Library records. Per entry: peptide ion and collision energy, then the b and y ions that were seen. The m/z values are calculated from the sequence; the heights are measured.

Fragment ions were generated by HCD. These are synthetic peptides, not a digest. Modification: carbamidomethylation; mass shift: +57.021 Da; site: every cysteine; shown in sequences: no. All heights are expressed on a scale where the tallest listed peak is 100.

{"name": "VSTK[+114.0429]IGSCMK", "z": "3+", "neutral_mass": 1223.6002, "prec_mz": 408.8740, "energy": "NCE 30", "data": [[147.113, 11.00, "y1"], [187.108, 12.00, "b2"], [263.112, 1.00, "y4(2+)"], [265.650, 2.00, "b4(2+)"], [278.153, 12.00, "y2"], [438.184, 12.00, "y3"], [469.233, 8.00, "y7(2+)"], [519.757, 6.00, "y8(2+)"], [525.216, 17.00, "y4"], [530.293, 5.00, "b4"], [563.273, 2.00, "y9(2+)"], [582.237, 100.00, "y5"], [695.321, 52.98, "y6"], [937.459, 5.00, "y7"]]}

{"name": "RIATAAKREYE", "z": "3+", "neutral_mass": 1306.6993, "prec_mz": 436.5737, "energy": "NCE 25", "data": [[148.060, 53.76, "y1"], [270.192, 5.38, "b2"], [311.124, 18.27, "y2"], [341.230, 31.18, "b3"], [362.685, 19.36, "y5(2+)"], [398.203, 47.31, "y6(2+)"], [433.722, 23.66, "y7(2+)"], [434.777, 20.43, "b8(2+)"], [442.277, 61.28, "b4"], [499.299, 62.35, "b9(2+)"], [513.314, 89.26, "b5"], [519.764, 7.53, "y9(2+)"], [576.306, 9.68, "y10(2+)"], [580.830, 100.00, "b10(2+)"], [584.352, 35.47, "b6"], [596.267, 29.03, "y4"], [724.362, 51.61, "y5"], [795.400, 39.79, "y6"], [866.437, 9.68, "y7"]]}

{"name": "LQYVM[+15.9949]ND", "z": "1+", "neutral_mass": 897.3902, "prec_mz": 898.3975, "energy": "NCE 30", "data": [[242.150, 100.00, "b2"], [248.088, 8.00, "y2"], [395.123, 60.01, "y3"], [405.213, 64.01, "b3"], [494.192, 15.00, "y4"], [504.282, 12.00, "b4"], [657.255, 8.00, "y5"]]}

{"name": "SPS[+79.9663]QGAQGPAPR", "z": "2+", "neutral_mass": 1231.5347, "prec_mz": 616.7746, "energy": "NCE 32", "data": [[175.119, 10.00, "y1"], [185.092, 28.00, "b2"], [272.172, 31.01, "y2"], [343.209, 6.00, "y3"], [352.090, 3.00, "b3"], [377.204, 2.00, "y8(2+)"], [440.262, 37.01, "y4"], [441.233, 6.00, "y9(2+)"], [497.283, 100.00, "y5"], [537.170, 3.00, "b5"], [573.259, 17.00, "y11(2+)"], [625.342, 50.98, "y6"], [696.379, 54.98, "y7"], [736.266, 3.00, "b7"], [753.400, 96.00, "y8"], [881.459, 40.99, "y9"], [1048.457, 17.00, "y10"]]}

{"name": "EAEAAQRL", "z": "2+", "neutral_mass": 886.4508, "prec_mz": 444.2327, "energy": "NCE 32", "data": [[132.102, 4.00, "y1"], [201.087, 30.00, "b2"], [244.153, 4.00, "y4(2+)"], [279.672, 1.00, "y5(2+)"], [288.203, 18.99, "y2"], [330.130, 3.00, "b3"], [378.685, 17.00, "b7(2+)"], [416.262, 48.00, "y3"], [487.299, 93.02, "y4"], [558.336, 100.00, "y5"], [687.378, 54.00, "y6"], [758.416, 9.00, "y7"]]}

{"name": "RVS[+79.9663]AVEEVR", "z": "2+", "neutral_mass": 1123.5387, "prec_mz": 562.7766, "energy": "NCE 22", "data": [[175.119, 16.00, "y1"], [256.177, 17.00, "b2"], [274.187, 100.00, "y2"], [403.230, 12.00, "y3"], [423.175, 7.00, "b3"], [494.212, 4.00, "b4"], [532.273, 14.00, "y4"], [593.281, 15.00, "b5"], [631.341, 10.00, "y5"], [702.378, 32.01, "y6"], [722.323, 13.00, "b6"], [851.366, 74.02, "b7"], [869.376, 11.00, "y7"], [950.434, 13.00, "b8"]]}

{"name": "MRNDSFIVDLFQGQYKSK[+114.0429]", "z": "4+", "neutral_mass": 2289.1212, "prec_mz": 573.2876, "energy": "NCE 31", "data": [[259.113, 4.00, "b4(2+)"], [261.156, 13.00, "y1"], [348.188, 16.00, "y2"], [412.717, 3.00, "y6(2+)"], [432.705, 7.00, "b7(2+)"], [476.283, 13.00, "y3"], [476.746, 8.00, "y7(2+)"], [517.219, 5.00, "b4"], [539.753, 4.00, "b9(2+)"], [550.280, 18.01, "y8(2+)"], [604.251, 20.00, "b5"], [606.822, 7.00, "y9(2+)"], [639.346, 23.00, "y4"], [664.336, 8.00, "y10(2+)"], [713.870, 10.00, "y11(2+)"], [751.319, 100.00, "b6"], [767.405, 11.00, "y5"], [824.426, 54.00, "y6"], [864.403, 52.00, "b7"], [952.485, 16.00, "y7"], [963.472, 5.00, "b8"], [1078.499, 14.00, "b9"], [1099.553, 7.00, "y8"]]}